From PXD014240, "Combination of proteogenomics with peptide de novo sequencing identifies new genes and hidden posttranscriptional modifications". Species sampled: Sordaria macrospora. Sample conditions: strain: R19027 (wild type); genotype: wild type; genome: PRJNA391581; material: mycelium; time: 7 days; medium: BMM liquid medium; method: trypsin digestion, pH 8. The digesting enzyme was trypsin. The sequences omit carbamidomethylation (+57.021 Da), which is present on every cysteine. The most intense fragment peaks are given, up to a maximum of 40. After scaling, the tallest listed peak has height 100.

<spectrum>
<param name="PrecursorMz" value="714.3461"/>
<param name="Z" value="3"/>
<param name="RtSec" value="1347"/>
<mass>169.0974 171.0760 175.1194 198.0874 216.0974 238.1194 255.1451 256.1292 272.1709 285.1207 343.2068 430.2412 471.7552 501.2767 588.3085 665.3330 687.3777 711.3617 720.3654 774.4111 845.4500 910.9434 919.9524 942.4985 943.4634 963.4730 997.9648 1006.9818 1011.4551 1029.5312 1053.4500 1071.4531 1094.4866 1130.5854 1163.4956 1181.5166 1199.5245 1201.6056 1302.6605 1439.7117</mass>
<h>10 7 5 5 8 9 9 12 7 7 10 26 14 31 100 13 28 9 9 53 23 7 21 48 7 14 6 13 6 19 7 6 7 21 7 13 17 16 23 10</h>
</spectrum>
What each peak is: 175.12 is y1; 272.17 is y2; 343.21 is y3; 430.24 is y4; 501.28 is y5; 588.31 is y6; 687.38 is y7; 774.41 is y8; 845.45 is y9; 942.50 is y10; 471.76 is y10 2+; 1029.53 is y11; 1130.59 is y12; 1201.61 is y13; 1302.66 is y14; 1439.71 is y15; 720.37 is y15 2+; 919.95 is y20 2+; 963.47 is y21 2+; 1006.98 is y22 2+; 216.10 is b3; 1011.46 is b12; 1199.52 is b14; 255.15 is y2-NH3; 711.36 is y15-H2O 2+; 910.94 is y20-H2O 2+; 997.96 is y22-H2O 2+; 198.09 is b3-H2O; 285.12 is b4-H2O; 1094.49 is b13-H2O; 1181.52 is b14-H2O; 169.10 is int PA; 238.12 is int SPA-H2O; 256.13 is int SPA
Ranked matches:
- GASSGAN(deam)GVHTATSPASVSASAPR, 90%
Mods: deamidation on N7
Formula: C86H141N29O35
Monoisotopic mass: 2140.0145 Da
Mass error: +0.9 ppm
Matched intensity: 93%
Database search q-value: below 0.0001
Neutral mass: 2140.016 Da